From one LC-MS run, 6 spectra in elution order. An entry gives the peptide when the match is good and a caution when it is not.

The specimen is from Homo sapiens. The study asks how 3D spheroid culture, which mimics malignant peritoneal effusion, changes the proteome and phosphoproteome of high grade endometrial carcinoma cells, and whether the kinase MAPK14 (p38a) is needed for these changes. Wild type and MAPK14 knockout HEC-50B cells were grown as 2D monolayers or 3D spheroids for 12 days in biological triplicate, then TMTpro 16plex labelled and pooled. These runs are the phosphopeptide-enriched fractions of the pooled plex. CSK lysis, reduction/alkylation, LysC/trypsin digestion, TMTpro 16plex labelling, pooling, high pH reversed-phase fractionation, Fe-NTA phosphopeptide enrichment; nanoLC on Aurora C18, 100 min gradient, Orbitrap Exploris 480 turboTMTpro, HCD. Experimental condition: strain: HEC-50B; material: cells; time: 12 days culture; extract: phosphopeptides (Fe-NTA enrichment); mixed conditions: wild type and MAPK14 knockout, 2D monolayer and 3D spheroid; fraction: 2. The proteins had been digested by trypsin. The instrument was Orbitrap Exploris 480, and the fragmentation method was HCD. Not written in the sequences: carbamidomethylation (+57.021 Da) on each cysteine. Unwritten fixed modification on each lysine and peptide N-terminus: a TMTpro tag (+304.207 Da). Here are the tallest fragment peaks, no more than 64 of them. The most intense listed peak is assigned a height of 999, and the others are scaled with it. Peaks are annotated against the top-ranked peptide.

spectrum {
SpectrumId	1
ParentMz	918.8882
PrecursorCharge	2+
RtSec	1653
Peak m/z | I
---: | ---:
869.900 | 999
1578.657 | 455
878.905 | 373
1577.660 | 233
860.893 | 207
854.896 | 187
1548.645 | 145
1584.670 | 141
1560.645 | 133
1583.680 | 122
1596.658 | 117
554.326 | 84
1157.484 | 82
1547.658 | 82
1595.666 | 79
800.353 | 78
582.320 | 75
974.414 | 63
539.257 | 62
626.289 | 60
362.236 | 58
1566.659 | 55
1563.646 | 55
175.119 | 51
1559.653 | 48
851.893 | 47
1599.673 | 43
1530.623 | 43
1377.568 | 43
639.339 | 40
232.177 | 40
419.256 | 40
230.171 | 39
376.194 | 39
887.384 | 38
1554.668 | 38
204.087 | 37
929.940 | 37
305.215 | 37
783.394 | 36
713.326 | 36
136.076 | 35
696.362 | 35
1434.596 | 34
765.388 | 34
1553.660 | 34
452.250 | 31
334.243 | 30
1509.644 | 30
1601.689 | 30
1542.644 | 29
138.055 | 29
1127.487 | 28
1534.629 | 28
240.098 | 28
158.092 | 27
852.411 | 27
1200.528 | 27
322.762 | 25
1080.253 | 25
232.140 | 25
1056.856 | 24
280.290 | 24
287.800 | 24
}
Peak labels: parent-H3PO4 2+ 869.90; a3 554.33; y13-H3PO4 1157.48; y8 800.35; b3 582.32; y10 974.41; y5 539.26; y6 626.29; b1 362.24; y1 175.12; y15-H3PO4 1377.57; b4 639.34; b2 419.26; y4 376.19; y9 887.38; intact tag 305.22; y7 713.33; Y immonium 136.08; b5 696.36; b6-H3PO4 765.39; a1 334.24; y1-NH3 158.09; b7-H3PO4 852.41; y2 232.14
Best candidate: GGYGGS[+79.9663]SSSSSYGSGR (70%); GGYGGSS[+79.9663]SSSSYGSGR (30%)
Precursor neutral mass: 1835.762 Da

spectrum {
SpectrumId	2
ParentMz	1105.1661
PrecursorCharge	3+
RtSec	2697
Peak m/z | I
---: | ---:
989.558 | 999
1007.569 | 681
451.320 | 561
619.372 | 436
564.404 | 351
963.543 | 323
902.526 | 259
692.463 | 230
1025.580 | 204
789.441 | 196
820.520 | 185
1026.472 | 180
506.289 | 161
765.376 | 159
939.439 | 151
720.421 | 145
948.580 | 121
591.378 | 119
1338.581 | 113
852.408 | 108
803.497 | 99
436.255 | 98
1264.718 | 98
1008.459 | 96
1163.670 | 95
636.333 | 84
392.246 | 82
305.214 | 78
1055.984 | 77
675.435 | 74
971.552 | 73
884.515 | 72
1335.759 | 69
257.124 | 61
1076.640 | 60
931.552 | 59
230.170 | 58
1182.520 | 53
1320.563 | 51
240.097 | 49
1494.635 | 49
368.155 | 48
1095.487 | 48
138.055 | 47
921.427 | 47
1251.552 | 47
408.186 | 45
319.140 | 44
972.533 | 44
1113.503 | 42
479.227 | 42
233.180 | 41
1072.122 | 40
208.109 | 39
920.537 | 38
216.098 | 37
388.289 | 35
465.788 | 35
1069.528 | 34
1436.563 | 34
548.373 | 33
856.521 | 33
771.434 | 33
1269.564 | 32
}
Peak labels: y1 451.32; y2 564.40; y3 692.46; y4 820.52; b7 1026.47; b4 765.38; b6 939.44; y5 948.58; b5 852.41; y4-NH3 803.50; b1 436.26; y8 1264.72; b7-H2O 1008.46; y7 1163.67; b3 636.33; intact tag 305.21; y3-NH3 675.44; y9 1335.76; y6 1076.64; y5-NH3 931.55; b9-H3PO4 1182.52; b8-H2O 1095.49; b6-H2O 921.43; b8 1113.50; b11-H2O 1436.56; b10-H3PO4 1269.56
Best candidate: MAEESSSSS[+79.9663]SSSS[+79.9663]PTAATSQQQQLK via the M+1 peak (20%); MAEESSSSSS[+79.9663]SSS[+79.9663]PTAATSQQQQLK via the M+1 peak (15%); MAEESSSSSSS[+79.9663]SS[+79.9663]PTAATSQQQQLK via the M+1 peak (10%); MAEESSSSS[+79.9663]SS[+79.9663]SSPTAATSQQQQLK via the M+1 peak (10%); something else (45%)
Precursor neutral mass: 3312.476 Da (M+1 peak)

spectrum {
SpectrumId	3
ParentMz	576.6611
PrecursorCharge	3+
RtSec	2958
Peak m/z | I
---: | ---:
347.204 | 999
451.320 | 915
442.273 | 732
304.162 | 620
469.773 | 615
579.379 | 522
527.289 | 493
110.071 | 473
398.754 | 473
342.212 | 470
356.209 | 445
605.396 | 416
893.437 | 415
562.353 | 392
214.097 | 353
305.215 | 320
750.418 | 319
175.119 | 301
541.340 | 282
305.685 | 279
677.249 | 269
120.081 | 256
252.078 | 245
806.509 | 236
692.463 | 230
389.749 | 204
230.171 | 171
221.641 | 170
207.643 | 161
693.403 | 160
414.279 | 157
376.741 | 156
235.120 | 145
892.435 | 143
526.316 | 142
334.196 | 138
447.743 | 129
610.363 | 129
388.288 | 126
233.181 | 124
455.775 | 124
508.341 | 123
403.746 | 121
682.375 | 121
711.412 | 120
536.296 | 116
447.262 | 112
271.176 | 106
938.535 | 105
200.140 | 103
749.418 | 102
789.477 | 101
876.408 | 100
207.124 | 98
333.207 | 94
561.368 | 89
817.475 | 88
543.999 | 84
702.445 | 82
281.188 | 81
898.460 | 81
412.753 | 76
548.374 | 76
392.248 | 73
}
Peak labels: y1 451.32; b1 442.27; b6-H3PO4 2+ 469.77; y2 579.38; H immonium 110.07; b4-H3PO4 2+ 356.21; y2-NH3 562.35; intact tag 305.22; b2 541.34; b3-H3PO4 2+ 305.69; y4 806.51; y3 692.46; b1 2+ 221.64; a1 414.28; b7-H3PO4 2+ 526.32; b3-H3PO4 610.36; b4-H3PO4 711.41; b2 2+ 271.18; b6-H3PO4 938.54; y4-NH3 789.48; y2-H2O 561.37; parent-H3PO4 3+ 544.00; b5-H3PO4 2+ 412.75
Best candidate: HVS[+79.9663]TINLQK (95%)
Share of listed intensity explained: 43%
Bond coverage: 6 of 8
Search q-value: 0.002
Precursor neutral mass: 1726.961 Da

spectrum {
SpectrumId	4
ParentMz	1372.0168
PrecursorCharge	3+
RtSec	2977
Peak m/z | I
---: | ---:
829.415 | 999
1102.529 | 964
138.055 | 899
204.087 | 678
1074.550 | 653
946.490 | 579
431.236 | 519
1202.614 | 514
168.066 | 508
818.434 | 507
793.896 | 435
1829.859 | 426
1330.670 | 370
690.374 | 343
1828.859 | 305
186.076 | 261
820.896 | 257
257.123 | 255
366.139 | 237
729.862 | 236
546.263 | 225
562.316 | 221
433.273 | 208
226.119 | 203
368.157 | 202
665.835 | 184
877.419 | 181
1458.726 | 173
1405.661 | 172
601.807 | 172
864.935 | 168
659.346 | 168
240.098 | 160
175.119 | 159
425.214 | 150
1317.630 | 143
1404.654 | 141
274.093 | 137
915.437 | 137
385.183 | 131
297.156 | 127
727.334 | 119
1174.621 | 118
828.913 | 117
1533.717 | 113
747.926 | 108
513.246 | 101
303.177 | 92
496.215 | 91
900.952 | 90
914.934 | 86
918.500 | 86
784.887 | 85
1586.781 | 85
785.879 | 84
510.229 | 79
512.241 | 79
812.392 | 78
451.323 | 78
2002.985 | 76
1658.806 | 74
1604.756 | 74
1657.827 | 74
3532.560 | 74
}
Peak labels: y9 1102.53; b6 1074.55; b5 946.49; y3 431.24; b7 1202.61; b4 818.43; y16 isotope 1829.86; b8 1330.67; b3 690.37; y16 1828.86; internal-QQ 257.12; y4 546.26; b2 562.32; b1 433.27; internal-PQ 226.12; y7 877.42; b9 1458.73; y12 isotope 1405.66; y5 659.35; y1 175.12; internal-PQAQ 425.21; y11 1317.63; y12 1404.65; y16 2+ isotope 915.44; internal-QQQ 385.18; internal-PQA 297.16; a7 1174.62; internal-QQQQ 513.25; y2 303.18; y16 2+ 914.93; a5 918.50; b10 1586.78; b11 1657.83
Best candidate: QEQQQQQQQQAAAVAAAATPQAQSSQPQSMLDQQR via the M+2 peak (95%)
Share of listed intensity explained: 55%
Bond coverage: 21 of 34
Precursor neutral mass: 4113.029 Da (M+2 peak)

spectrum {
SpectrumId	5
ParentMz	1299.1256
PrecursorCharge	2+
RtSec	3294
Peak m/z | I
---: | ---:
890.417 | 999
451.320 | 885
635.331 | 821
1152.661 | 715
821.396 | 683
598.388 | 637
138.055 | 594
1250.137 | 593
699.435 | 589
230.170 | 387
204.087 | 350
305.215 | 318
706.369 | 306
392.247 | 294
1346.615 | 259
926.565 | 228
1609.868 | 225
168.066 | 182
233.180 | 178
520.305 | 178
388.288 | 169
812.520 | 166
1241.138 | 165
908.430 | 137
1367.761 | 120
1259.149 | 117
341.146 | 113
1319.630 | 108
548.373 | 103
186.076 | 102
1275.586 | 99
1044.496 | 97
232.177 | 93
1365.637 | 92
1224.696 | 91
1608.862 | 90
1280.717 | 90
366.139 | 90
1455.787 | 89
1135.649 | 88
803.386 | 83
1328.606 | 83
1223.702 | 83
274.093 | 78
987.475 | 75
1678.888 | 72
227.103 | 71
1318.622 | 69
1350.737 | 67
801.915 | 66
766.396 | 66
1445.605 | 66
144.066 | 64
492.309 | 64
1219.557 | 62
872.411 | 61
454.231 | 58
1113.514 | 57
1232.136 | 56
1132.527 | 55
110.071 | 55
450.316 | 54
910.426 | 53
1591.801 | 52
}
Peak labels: b6-H3PO4 890.42; y1 451.32; b3 635.33; y7 1152.66; b5 821.40; y2 598.39; y3 699.44; intact tag 305.22; b4 706.37; b1 392.25; b12-H3PO4 1346.62; y5 926.57; y13 isotope 1609.87; b2 520.31; y4 812.52; y10 1367.76; internal-PEN 341.15; b11-H3PO4 1275.59; b8-H3PO4 1044.50; y8 isotope 1224.70; y13 1608.86; y9 1280.72; b5-H2O 803.39; y8 1223.70; b7-H3PO4 987.48; internal-PE 227.10; a2 492.31; internal-PENL 454.23
Best candidate: SQDADS[+79.9663]PGSSGAPENLTFK via the M+1 peak (70%); SQDADSPGS[+79.9663]SGAPENLTFK via the M+1 peak (25%)
Precursor neutral mass: 2596.237 Da (M+1 peak)

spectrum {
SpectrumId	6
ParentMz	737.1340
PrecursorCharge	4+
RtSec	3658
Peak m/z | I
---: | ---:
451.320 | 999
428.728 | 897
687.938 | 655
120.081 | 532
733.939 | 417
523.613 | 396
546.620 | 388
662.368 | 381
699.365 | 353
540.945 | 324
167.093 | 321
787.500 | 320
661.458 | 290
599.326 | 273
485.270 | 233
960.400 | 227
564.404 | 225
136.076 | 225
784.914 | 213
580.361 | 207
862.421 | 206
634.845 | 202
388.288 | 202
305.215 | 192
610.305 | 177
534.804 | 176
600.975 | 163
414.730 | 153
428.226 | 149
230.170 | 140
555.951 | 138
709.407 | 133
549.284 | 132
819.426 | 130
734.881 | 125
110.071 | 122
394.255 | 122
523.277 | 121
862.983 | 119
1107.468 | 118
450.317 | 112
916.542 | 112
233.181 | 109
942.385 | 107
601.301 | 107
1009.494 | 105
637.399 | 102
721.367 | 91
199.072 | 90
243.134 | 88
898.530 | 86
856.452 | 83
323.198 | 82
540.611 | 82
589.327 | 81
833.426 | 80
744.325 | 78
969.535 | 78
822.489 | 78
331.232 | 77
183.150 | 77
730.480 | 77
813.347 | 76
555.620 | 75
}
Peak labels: y1 451.32; F immonium 120.08; y7 2+ 733.94; y11 3+ 662.37; b6 960.40; y2 580.36; b6-H3PO4 862.42; intact tag 305.22; y3 709.41; y9 2+ 862.98; b7 1107.47; b6-H2O 942.39; b7-H3PO4 1009.49; b3-H3PO4 589.33; b4 744.33; y4 822.49; b5-H2O 813.35
Best candidate: SS[+79.9663]QGSEFLEEPDKLEEK via the M+1 peak (70%); S[+79.9663]SQGSEFLEEPDKLEEK via the M+1 peak (30%)
Precursor neutral mass: 2944.507 Da (M+1 peak)